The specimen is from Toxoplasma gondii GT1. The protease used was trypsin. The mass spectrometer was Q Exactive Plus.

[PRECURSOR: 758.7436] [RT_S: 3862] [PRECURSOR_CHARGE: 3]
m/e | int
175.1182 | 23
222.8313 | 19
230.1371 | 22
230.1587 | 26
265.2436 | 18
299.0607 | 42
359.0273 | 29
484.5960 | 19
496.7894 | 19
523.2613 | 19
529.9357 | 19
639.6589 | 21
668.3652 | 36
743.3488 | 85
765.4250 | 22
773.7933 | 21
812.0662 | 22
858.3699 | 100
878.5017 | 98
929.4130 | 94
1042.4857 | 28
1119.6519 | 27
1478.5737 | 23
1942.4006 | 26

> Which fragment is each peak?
{"175.1182": "y1", "523.2613": "y4", "668.3652": "b7", "743.3488": "y6", "765.4250": "b8", "858.3699": "y7", "878.5017": "b9", "929.4130": "y8", "1042.4857": "y9", "1119.6519": "b11"}

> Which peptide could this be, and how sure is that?
APTIVDAPLIQLLADGYGQYR
Certainty: 99%

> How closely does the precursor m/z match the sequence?
Error in ppm: +1.5 (calculated m/z 758.7425).